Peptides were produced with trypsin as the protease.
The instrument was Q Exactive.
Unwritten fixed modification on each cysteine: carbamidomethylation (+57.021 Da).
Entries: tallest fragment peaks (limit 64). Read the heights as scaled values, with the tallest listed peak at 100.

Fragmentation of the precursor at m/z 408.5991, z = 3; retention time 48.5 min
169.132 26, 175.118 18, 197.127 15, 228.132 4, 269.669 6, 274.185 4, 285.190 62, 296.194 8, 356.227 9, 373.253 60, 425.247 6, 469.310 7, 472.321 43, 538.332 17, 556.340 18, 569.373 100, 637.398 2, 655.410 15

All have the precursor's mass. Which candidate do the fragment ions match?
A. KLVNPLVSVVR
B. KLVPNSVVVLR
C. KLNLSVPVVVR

The answer is KLNLSVPVVVR, option C.

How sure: 99%
Fragment annotation:
175.12	y1+
274.19	y2+
373.25	y3+
472.32	y4+
569.37	y5+
285.19	y5++
356.23	b3+
469.31	b4+
556.34	b5+
655.41	b6+
538.33	b5-H2O+
269.67	b5-H2O++
637.40	b6-H2O+
169.13	int(VP-CO)
197.13	int(VP)
228.13	int(LN)
296.19	int(VPV)